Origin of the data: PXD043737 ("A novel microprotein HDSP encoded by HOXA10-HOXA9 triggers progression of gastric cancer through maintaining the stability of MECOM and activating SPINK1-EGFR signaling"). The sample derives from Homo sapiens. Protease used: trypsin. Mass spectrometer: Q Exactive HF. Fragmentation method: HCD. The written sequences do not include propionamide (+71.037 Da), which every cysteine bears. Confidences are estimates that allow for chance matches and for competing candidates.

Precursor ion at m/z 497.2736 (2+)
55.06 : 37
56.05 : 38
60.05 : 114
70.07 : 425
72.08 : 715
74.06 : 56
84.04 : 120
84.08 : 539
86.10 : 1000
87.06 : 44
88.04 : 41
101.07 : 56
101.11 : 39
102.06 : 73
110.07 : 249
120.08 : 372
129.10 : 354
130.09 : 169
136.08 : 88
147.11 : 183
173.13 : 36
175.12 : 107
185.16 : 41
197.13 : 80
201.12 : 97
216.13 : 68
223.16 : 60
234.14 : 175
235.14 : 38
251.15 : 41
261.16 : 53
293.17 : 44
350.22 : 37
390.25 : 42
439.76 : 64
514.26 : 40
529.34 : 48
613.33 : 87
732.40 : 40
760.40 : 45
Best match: DLREVFSK (0.99)
Mods: none
Calculated mass: 992.5291 Da
Matched intensity: 73%
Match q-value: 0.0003
Protein: Transformer-2 protein homolog beta (TRA2B, P62995)
Protein positions: 133-140
Precursor neutral mass: 992.533 Da
Residues whose order the peaks leave open: L2-E4
Fragment assignments: 147.11 = y1 | 234.14 = y2 | 439.76 = y7 2+ | 514.26 = b4 | 613.33 = b5 | 760.40 = b6 | 129.10 = y1-H2O | 130.09 = y1-NH3 | 216.13 = y2-H2O | 88.04 = a1 | 201.12 = a2 | 732.40 = a6 | 60.05 = imm(S) | 72.08 = imm(V) | 84.04 = imm(E-H2O) | 84.08 = imm(K-NH3) | 86.10 = imm(L/I) | 101.11 = imm(K) | 102.06 = imm(E) | 120.08 = imm(F)